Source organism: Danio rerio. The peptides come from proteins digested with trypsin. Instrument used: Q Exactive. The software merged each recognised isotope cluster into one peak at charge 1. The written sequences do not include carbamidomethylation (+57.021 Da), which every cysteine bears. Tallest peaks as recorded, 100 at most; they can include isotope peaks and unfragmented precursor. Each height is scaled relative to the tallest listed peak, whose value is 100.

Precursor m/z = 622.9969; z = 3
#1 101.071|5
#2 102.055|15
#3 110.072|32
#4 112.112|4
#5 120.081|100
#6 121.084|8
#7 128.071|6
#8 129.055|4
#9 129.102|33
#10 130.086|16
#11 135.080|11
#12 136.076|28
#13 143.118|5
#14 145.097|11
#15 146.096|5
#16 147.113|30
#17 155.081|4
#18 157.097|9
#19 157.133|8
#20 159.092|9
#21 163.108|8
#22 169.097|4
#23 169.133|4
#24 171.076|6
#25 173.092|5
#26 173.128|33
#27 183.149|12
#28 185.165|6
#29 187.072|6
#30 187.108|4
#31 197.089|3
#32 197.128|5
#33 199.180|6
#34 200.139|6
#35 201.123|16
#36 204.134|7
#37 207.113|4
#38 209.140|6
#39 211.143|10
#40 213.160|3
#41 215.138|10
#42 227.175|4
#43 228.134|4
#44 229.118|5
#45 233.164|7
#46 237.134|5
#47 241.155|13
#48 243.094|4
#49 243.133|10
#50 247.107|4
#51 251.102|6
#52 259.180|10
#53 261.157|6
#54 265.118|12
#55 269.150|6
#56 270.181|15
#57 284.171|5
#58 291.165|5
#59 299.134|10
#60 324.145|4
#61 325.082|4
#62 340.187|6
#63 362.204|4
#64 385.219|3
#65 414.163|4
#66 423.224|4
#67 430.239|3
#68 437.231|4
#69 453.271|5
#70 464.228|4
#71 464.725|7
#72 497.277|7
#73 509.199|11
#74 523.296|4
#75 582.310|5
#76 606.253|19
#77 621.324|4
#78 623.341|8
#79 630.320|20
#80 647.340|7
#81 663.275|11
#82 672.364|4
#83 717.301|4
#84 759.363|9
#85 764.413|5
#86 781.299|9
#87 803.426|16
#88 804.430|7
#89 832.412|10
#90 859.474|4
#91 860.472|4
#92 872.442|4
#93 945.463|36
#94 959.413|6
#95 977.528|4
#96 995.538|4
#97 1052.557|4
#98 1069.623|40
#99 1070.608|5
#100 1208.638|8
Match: LPLELESVNLESASTHK
Assignment confidence: 99%
Other candidates: nothing close
Chemical formula: C81H135N21O29
Monoisotopic mass: 1865.9735 Da
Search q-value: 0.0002
Peak identities: [(147.11, "y1"), (284.17, "y2"), (385.22, "y3"), (630.32, "y6"), (759.36, "y7"), (872.44, "y8"), (211.14, "b2"), (453.27, "b4"), (995.54, "b9"), (129.10, "y1-H2O"), (130.09, "y1-NH3"), (764.41, "b7-H2O"), (977.53, "b9-H2O"), (183.15, "a2"), (102.06, "immonium E"), (110.07, "immonium H")]